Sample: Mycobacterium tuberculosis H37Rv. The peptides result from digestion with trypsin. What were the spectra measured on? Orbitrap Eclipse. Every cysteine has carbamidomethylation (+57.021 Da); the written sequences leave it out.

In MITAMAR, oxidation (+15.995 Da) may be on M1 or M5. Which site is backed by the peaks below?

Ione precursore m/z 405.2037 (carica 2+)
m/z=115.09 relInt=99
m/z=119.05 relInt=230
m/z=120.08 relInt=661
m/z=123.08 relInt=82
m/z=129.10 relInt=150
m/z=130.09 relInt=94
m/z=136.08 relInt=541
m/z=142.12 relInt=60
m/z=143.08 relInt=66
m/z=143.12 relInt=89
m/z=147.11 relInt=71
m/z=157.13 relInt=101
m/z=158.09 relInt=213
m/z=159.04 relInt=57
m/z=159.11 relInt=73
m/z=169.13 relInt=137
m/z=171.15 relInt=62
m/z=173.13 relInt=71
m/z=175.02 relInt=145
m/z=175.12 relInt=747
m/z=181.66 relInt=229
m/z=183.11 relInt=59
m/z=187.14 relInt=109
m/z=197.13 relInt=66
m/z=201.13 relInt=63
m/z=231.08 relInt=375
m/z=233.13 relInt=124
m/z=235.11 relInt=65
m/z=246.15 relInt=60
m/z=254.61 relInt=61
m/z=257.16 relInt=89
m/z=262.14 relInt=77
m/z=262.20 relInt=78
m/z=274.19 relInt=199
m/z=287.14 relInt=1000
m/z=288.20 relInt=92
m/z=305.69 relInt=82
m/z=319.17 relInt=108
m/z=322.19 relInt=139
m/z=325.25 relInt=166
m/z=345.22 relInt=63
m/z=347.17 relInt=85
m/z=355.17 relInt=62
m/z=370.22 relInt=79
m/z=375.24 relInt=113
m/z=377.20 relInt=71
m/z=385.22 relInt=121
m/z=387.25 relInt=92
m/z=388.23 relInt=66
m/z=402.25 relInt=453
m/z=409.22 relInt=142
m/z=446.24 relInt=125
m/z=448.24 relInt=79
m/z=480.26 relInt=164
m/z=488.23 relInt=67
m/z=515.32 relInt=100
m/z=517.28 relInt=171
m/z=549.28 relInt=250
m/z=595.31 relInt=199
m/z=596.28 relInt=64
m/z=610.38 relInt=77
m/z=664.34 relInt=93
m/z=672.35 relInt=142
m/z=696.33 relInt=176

y3 at 377.20, y4 at 448.24 and y5 at 549.28 will fit M1 but will not fit M5. The site turns out to be M1: M(+15.99)ITAMAR.

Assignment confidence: 99%
Annotated peaks: 175.12 is y1; 549.28 is y5; 158.09 is y1-NH3; 233.13 is a2; 448.24 is y4; 377.20 is y3; 197.13 is b2-CH4SO; 246.15 is y2